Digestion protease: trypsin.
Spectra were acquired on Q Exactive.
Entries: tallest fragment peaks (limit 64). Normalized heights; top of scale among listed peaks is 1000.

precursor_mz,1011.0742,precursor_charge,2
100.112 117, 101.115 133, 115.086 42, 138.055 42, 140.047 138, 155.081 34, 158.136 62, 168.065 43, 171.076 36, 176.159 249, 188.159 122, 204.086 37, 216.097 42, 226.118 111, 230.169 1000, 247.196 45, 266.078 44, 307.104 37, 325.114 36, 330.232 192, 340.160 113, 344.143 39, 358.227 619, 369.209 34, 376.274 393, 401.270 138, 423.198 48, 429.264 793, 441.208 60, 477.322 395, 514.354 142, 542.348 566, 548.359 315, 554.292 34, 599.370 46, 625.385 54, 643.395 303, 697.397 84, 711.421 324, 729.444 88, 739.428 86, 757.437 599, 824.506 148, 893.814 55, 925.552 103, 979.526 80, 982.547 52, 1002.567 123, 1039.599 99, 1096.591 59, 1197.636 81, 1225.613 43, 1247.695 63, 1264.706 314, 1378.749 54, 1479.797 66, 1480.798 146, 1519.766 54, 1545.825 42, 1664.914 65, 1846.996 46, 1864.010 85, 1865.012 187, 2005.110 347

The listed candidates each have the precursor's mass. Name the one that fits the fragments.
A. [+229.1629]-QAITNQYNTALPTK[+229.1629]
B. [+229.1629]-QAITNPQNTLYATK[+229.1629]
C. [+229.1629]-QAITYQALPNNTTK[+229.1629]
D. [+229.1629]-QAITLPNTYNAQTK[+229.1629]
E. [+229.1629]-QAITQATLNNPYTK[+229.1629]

B - [+229.1629]-QAITNPQNTLYATK[+229.1629]. In terms of matched b and y ions, the counts are 10 for A, 18 for B, 8 for C, 8 for D and 8 for E.

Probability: 0.99
Peaks accounted for:
- y1, 376.27
- y2, 477.32
- y3, 548.36
- y4, 711.42
- y5, 824.51
- y6, 925.55
- y7, 1039.60
- y9, 1264.71
- y10, 1378.75
- y11, 1479.80
- b1, 358.23
- b2, 429.26
- b3, 542.35
- b4, 643.40
- b5, 757.44
- b7, 982.55
- b8, 1096.59
- b9, 1197.64
- b4-H2O, 625.39
- b5-H2O, 739.43
- a1, 330.23
- a2, 401.27
- a3, 514.35
- a5, 729.44
- precursor-NH3 2+, 1002.57
- int(TN), 216.10
- int(PQ), 226.12
- int(NPQ), 340.16
- int(TNPQ), 441.21
- int(PQNTL), 554.29
- tag ion, 230.17